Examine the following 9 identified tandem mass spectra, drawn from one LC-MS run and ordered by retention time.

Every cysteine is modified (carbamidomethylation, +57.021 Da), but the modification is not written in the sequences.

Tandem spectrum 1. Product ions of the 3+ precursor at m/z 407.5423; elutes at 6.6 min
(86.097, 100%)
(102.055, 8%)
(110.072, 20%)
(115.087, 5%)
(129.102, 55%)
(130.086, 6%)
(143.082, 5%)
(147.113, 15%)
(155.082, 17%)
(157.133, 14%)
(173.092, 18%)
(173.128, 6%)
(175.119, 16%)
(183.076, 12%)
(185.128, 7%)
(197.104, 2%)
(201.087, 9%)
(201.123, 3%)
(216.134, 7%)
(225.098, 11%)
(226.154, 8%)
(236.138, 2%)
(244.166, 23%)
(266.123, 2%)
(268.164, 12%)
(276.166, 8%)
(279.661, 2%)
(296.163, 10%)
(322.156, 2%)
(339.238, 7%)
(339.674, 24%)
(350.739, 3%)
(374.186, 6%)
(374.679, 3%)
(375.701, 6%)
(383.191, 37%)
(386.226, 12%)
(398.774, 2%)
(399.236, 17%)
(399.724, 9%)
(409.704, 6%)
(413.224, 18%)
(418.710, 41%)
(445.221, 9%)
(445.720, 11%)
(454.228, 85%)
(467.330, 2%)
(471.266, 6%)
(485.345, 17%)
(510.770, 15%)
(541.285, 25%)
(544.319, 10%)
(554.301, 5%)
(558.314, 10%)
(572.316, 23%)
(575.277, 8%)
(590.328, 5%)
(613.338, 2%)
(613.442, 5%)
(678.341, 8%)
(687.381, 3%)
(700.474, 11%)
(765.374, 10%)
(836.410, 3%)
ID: EAIAASHQHTR [99%]
Monoisotopic mass: 1219.6058 Da; Matched intensity: 62%
Assigned peaks:
m/z 175.119: y1
m/z 276.166: y2
m/z 413.224: y3
m/z 541.285: y4
m/z 678.341: y5
m/z 339.674: y5^2
m/z 765.374: y6
m/z 383.191: y6^2
m/z 836.410: y7
m/z 418.710: y7^2
m/z 454.228: y8^2
m/z 510.770: y9^2
m/z 201.087: b2
m/z 374.186: y6-H2O^2
m/z 374.679: y6-NH3^2
m/z 409.704: y7-H2O^2
m/z 445.221: y8-H2O^2
m/z 183.076: b2-H2O
m/z 296.163: b3-H2O
m/z 102.055: a1
m/z 173.092: a2
m/z 115.087: int AA-CO
m/z 143.082: int AA
m/z 157.133: int AI-CO
m/z 185.128: int AI
m/z 197.104: int SH-CO
m/z 225.098: int SH
m/z 266.123: int HQ
m/z 86.097: imm(L/I)
m/z 110.072: imm(H)

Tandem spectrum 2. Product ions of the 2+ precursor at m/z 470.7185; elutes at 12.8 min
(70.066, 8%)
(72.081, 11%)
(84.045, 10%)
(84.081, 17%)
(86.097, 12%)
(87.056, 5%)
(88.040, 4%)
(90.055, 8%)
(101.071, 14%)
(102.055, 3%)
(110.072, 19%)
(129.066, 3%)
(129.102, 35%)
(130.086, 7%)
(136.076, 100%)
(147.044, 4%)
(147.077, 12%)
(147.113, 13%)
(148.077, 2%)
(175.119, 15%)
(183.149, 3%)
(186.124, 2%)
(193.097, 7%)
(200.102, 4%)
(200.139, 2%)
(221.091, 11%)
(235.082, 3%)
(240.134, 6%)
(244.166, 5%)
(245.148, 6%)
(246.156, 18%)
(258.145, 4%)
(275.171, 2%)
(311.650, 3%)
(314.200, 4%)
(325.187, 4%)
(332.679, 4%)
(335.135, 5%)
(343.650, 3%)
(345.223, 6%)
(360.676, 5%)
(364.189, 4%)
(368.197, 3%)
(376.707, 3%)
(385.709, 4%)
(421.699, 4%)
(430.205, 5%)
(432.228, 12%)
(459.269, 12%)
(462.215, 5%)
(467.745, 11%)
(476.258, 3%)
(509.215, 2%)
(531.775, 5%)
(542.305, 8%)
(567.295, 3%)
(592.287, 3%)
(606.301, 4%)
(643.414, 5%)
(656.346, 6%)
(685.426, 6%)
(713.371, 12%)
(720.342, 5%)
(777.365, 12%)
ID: YGNM(ox)NVAR [99%]
Monoisotopic mass: 939.4233 Da; Matched intensity: 44%
Assigned peaks:
m/z 175.119: y1
m/z 246.156: y2
m/z 345.223: y3
m/z 459.269: y4
m/z 606.301: y5
m/z 720.342: y6
m/z 360.676: y6^2
m/z 777.365: y7
m/z 221.091: b2
m/z 335.135: b3
m/z 542.305: y5-CH4SO
m/z 656.346: y6-CH4SO
m/z 713.371: y7-CH4SO
m/z 193.097: a2
m/z 72.081: imm(V)
m/z 87.056: imm(N)
m/z 136.076: imm(Y)

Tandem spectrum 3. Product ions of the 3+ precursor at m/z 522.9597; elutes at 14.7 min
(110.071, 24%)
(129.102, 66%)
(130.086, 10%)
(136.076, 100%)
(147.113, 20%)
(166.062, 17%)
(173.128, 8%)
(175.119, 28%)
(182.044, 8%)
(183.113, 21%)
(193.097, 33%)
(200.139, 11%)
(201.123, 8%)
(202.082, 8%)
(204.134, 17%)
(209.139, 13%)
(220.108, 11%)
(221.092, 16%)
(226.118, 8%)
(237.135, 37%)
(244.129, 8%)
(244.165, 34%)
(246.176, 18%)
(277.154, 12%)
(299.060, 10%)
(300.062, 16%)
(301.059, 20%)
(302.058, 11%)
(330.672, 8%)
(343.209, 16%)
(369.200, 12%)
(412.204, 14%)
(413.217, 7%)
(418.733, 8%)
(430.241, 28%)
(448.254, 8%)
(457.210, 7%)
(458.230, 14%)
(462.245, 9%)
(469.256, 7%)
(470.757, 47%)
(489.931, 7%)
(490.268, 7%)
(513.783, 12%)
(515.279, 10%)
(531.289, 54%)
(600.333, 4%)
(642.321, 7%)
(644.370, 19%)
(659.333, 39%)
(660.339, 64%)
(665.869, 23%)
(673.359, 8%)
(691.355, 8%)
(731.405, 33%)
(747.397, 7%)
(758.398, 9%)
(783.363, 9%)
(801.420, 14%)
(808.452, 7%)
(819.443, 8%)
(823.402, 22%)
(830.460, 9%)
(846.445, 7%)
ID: VHKDKEVSLTSPAR [99%]
Monoisotopic mass: 1565.8526 Da; Matched intensity: 29%
Assigned peaks:
m/z 175.119: y1
m/z 343.209: y3
m/z 430.241: y4
m/z 531.289: y5
m/z 644.370: y6
m/z 731.405: y7
m/z 830.460: y8
m/z 665.869: y12^2
m/z 489.931: y13^3
m/z 237.135: b2
m/z 369.200: b6^2
m/z 418.733: b7^2
m/z 462.245: b8^2
m/z 413.217: y4-NH3
m/z 819.443: b7-NH3
m/z 209.139: a2
m/z 110.071: imm(H)
m/z 490.268: y13^3 M+1

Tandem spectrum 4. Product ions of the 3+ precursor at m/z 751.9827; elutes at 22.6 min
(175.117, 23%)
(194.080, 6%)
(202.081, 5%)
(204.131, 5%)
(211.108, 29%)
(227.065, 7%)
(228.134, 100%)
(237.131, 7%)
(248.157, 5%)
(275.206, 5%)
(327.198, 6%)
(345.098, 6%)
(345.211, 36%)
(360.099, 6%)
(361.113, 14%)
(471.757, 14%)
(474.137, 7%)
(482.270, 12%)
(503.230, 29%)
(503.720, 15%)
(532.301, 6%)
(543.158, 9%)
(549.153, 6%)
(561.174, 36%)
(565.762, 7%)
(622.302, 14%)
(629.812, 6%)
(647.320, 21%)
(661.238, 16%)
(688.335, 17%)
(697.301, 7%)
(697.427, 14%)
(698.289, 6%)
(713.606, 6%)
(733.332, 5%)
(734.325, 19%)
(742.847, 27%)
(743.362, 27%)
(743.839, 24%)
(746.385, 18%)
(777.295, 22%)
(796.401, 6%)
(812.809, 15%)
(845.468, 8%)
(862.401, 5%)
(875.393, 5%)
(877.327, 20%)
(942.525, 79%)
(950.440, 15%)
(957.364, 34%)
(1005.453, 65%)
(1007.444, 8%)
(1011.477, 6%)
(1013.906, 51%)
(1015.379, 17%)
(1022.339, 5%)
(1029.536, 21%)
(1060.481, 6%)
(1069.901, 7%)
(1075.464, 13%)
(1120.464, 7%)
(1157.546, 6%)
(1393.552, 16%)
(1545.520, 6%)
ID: VQICEACGSEDPCEHHPTK [99%]
Monoisotopic mass: 2252.9249 Da; Matched intensity: 38%
Assigned peaks:
m/z 248.157: y2
m/z 345.211: y3
m/z 482.270: y4
m/z 1005.453: y8
m/z 503.230: y8^2
m/z 1120.464: y9
m/z 697.301: y12^2
m/z 777.295: y13^2
m/z 957.364: y16^2
m/z 1013.906: y17^2
m/z 228.134: b2
m/z 327.198: y3-H2O
m/z 211.108: b2-NH3

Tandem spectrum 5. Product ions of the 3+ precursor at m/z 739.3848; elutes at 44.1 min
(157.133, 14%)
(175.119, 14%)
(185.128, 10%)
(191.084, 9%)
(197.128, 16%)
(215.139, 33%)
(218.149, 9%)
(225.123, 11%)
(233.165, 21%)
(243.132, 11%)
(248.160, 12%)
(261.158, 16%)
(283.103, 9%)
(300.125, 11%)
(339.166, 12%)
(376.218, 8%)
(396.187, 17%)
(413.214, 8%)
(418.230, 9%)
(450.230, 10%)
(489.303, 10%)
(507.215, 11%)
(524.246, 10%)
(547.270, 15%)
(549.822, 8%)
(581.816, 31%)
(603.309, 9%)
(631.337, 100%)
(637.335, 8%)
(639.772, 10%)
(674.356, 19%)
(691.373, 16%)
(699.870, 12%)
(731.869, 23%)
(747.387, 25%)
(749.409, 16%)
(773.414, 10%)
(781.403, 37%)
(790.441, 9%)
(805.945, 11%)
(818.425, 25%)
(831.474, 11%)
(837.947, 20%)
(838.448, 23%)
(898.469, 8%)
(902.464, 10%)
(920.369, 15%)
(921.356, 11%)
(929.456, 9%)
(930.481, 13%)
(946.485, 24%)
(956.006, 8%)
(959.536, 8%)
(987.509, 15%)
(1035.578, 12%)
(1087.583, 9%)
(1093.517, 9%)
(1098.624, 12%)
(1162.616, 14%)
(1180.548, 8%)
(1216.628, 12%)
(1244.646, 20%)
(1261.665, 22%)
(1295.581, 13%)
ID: ELNGQIVDGQPM(ox)KVQISTSR [99%]
Monoisotopic mass: 2215.1267 Da; Matched intensity: 42%
Assigned peaks:
m/z 175.119: y1
m/z 450.230: y4
m/z 691.373: y6
m/z 790.441: y7
m/z 1162.616: y10
m/z 581.816: y10^2
m/z 674.356: y12^2
m/z 731.869: y13^2
m/z 781.403: y14^2
m/z 837.947: y15^2
m/z 930.481: y17^2
m/z 987.509: y18^2
m/z 243.132: b2
m/z 773.414: y7-NH3
m/z 1098.624: y10-CH4SO
m/z 699.870: y13-CH4SO^2
m/z 749.409: y14-CH4SO^2
m/z 805.945: y15-CH4SO^2
m/z 225.123: b2-H2O
m/z 339.166: b3-H2O
m/z 396.187: b4-H2O
m/z 524.246: b5-H2O
m/z 637.335: b6-H2O
m/z 215.139: a2
m/z 413.214: int LNGQ
m/z 838.448: y15^2 M+1
Apparently also in the isolation window: ALDSM(ox)QASLEAEAK, 2+, precursor 740.35. Ions: b2 185.128, y2 218.149, y4 418.230, y5 547.270, y7 747.387, y8 818.425, y9 946.485, y10 1093.517, y11 1180.548, y12 1295.581

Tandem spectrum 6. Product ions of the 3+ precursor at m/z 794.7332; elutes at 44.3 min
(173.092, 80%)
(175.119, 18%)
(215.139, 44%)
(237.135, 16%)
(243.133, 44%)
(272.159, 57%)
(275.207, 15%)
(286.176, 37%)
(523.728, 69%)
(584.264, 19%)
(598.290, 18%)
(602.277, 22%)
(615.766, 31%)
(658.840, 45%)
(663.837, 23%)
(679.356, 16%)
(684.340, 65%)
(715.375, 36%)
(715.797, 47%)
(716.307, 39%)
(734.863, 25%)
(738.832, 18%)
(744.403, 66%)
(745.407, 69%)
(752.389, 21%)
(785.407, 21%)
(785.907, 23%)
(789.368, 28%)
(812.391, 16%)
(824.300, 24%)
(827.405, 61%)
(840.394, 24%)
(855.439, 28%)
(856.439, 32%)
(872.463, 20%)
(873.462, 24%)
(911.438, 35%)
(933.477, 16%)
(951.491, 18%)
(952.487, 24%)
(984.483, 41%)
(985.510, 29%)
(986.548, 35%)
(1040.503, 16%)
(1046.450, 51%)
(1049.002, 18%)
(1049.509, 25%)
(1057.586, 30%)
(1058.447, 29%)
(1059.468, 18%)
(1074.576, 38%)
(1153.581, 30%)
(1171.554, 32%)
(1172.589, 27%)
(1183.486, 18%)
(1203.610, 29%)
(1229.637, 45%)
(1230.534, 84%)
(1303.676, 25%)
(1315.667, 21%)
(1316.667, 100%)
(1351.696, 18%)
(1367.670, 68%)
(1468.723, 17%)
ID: TALEGSGLGQTPVIM(ox)AGNHEQQK [90%]
Monoisotopic mass: 2381.1645 Da; Matched intensity: 26%
Assigned peaks:
m/z 840.394: y7
m/z 911.438: y8
m/z 1171.554: y10
m/z 1367.670: y12
m/z 684.340: y12^2
m/z 1468.723: y13
m/z 734.863: y13^2
m/z 827.405: y15^2
m/z 984.483: y19^2
m/z 1049.002: y20^2
m/z 173.092: b2
m/z 286.176: b3
m/z 1303.676: y12-CH4SO
m/z 952.487: y19-CH4SO^2
m/z 1049.509: y20^2 M+1
Apparently also in the isolation window: SAISGDAIQPDAWKK, 2+, precursor 793.91. Ions: b3 272.159, y2 275.207, b7 602.277, y6 744.403, y7 872.463, y12 1315.667

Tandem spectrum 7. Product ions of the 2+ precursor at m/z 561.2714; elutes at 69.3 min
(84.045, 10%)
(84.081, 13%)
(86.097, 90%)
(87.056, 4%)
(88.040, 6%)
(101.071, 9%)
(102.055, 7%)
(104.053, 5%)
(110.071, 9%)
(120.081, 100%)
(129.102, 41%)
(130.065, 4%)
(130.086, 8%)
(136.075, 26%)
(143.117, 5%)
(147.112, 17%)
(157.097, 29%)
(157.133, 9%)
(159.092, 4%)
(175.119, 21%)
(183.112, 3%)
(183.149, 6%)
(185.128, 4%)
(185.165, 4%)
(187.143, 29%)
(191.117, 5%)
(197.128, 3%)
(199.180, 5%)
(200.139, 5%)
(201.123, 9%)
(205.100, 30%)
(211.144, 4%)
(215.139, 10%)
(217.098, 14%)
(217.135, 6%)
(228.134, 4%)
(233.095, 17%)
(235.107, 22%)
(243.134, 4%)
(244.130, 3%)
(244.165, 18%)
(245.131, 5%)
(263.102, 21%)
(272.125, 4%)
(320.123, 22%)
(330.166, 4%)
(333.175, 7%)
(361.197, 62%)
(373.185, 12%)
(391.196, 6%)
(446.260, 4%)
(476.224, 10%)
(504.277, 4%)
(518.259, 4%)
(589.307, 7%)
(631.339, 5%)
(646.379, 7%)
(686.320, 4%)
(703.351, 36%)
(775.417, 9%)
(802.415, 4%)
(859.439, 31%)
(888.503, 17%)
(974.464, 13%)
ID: FDGVNIDWR [99%]
Monoisotopic mass: 1120.5302 Da; Matched intensity: 59%
Assigned peaks:
m/z 175.119: y1
m/z 361.197: y2
m/z 476.224: y3
m/z 589.307: y4
m/z 703.351: y5
m/z 802.415: y6
m/z 859.439: y7
m/z 974.464: y8
m/z 263.102: b2
m/z 320.123: b3
m/z 686.320: y5-NH3
m/z 235.107: a2
m/z 129.102: int GV-CO
m/z 157.097: int GV
m/z 200.139: int NI-CO
m/z 228.134: int NI
m/z 272.125: int DGV
m/z 86.097: imm(L/I)
m/z 87.056: imm(N)
m/z 88.040: imm(D)
m/z 120.081: imm(F)
m/z 159.092: imm(W)

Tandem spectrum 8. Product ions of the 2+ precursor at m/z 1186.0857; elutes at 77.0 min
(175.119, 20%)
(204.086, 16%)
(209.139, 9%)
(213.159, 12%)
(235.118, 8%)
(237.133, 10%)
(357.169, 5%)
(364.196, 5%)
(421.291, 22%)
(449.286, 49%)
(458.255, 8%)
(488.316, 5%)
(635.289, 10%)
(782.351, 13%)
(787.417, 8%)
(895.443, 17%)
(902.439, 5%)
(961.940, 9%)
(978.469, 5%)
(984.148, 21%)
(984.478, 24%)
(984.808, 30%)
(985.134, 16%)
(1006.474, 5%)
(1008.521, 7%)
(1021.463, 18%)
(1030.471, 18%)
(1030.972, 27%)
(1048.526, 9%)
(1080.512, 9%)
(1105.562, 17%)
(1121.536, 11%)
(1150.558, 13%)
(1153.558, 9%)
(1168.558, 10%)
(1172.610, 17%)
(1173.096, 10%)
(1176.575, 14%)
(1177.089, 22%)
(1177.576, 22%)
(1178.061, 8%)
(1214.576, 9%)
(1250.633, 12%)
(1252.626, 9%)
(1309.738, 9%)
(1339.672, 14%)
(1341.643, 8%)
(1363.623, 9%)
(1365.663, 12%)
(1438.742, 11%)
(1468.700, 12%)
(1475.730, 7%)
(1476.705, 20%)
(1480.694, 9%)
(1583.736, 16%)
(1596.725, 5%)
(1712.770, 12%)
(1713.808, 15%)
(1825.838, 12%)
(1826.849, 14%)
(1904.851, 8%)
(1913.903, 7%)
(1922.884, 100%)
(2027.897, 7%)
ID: IVVHPTEDDDELILFSGGMQR [99%]
Monoisotopic mass: 2370.1526 Da; Matched intensity: 54%
Assigned peaks:
m/z 175.119: y1
m/z 635.289: y6
m/z 782.351: y7
m/z 895.443: y8
m/z 1008.521: y9
m/z 1250.633: y11
m/z 1365.663: y12
m/z 1480.694: y13
m/z 1825.838: y16
m/z 1922.884: y17
m/z 961.940: y17^2
m/z 1030.471: y18^2
m/z 213.159: b2
m/z 449.286: b4
m/z 1006.474: b9
m/z 1363.623: b12
m/z 1476.705: b13
m/z 1904.851: y17-H2O
m/z 1021.463: y18-H2O^2
m/z 421.291: a4
m/z 1177.089: precursor-H2O^2
m/z 1177.576: precursor-NH3^2
m/z 209.139: int VH-CO
m/z 235.118: int HP
m/z 237.133: int VH
m/z 1030.972: y18^2 M+1
m/z 1826.849: y16 M+1

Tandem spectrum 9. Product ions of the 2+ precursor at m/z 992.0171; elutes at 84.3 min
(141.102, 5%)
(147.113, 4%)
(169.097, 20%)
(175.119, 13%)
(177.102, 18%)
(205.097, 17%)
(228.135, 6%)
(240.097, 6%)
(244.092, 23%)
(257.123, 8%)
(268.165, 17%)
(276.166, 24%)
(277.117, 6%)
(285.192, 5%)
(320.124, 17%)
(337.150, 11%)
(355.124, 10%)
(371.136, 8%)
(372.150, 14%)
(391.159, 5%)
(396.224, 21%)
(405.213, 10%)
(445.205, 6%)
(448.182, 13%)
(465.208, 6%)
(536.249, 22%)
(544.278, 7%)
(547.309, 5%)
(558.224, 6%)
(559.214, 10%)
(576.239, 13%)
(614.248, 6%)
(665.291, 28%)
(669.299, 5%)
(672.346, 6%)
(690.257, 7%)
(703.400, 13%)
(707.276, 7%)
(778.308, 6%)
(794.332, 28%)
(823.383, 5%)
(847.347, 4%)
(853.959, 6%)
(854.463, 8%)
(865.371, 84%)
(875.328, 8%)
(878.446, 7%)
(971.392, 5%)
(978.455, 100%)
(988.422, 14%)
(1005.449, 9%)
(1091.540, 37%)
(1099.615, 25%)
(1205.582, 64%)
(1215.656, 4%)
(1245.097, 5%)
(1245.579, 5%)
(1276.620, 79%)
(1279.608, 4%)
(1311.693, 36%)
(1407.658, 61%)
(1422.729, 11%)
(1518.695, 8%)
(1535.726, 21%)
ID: FEPAVQPDPWIGVLDATK [90%]
Monoisotopic mass: 1982.0149 Da; Matched intensity: 12%
Assigned peaks:
m/z 147.113: y1
m/z 547.309: y5
m/z 703.400: y7
m/z 1099.615: y10
m/z 1311.693: y12
m/z 853.959: y16^2
m/z 277.117: b2
m/z 445.205: b4
m/z 544.278: b5
m/z 1422.729: y13-NH3
m/z 854.463: y16^2 M+1
Apparently also in the isolation window: GFDQQMANIIAEEMETR, 2+, precursor 991.95. Ions: y1 175.119, b2 205.097, y2 276.166, b3 320.124, y3 405.213, b4 448.182, y4 536.249, b5 576.239, y5 665.291, y6 794.332, y7 865.371, y8 978.455, b9 1005.449, y9 1091.540, y10 1205.582, y11 1276.620, y12 1407.658, y13 1535.726

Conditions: Sample: Nasonia vitripennis. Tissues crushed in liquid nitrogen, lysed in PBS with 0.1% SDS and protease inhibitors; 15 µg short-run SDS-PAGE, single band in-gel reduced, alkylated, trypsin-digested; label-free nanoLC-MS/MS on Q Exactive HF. The peptides result from digestion with trypsin. Data were collected on Q Exactive HF.